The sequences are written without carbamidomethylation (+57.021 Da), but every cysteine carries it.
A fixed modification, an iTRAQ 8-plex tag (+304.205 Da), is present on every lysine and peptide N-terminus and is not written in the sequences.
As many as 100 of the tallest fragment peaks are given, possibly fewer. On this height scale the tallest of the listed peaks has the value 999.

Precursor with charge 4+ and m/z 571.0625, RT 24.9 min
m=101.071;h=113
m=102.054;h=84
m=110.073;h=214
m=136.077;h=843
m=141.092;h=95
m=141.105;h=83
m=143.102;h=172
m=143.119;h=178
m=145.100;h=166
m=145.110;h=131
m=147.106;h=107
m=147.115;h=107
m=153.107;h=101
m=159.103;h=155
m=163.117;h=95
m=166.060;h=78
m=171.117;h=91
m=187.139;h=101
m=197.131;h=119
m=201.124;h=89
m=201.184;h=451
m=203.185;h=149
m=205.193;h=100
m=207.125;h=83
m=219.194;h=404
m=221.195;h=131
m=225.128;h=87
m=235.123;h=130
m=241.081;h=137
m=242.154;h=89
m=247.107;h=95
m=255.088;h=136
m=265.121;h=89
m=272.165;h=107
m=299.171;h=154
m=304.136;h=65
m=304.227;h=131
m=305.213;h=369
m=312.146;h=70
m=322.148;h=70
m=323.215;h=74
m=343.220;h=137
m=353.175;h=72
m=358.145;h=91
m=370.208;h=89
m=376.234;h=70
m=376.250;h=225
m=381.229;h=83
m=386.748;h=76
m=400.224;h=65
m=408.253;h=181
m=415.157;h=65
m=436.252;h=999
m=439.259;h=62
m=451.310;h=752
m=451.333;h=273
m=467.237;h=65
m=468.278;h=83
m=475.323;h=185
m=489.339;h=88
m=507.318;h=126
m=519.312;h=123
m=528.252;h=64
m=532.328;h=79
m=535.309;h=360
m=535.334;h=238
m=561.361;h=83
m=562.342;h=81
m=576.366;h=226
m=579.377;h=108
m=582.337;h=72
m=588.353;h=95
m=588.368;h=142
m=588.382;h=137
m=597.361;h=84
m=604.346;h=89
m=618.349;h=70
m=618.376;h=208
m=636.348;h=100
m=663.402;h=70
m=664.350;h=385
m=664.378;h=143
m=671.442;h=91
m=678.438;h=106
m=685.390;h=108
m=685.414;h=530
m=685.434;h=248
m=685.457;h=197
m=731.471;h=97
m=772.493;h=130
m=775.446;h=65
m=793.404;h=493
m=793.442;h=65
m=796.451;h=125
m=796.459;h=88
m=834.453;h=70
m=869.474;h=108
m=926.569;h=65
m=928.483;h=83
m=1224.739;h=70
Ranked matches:
1) MVEEYTGLQIQPHK, 0.65
2) MVEEYTGLQLQPHK, 0.35
The sequence fits with Ile and with Leu.
Marked peaks under the best match:
- y(1), 451.310
- y(2), 588.382
- y(3), 685.434
- y(3)^2, 343.220
- y(5), 926.569
- y(8), 1224.739
- y(9)^2, 663.402
- b(1), 436.252
- b(4), 793.404
- y(4)-NH3, 796.459
- y(6)-NH3^2, 519.312
- a(1), 408.253
- a(2), 507.318
- GLQ internal, 299.171
- QIQ internal, 370.208
- Q immonium, 101.071
- E immonium, 102.054
- H immonium, 110.073
- Y immonium, 136.077
- intact tag, 305.213

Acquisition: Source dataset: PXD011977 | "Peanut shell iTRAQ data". Organism of origin: Arachis hypogaea. Experimental condition: run type: fraction series; material: shell; extract: high-pH reversed-phase peptide fraction; itraq channels: mixed treatment conditions. The peptides come from proteins digested with trypsin. Measured on TripleTOF 5600.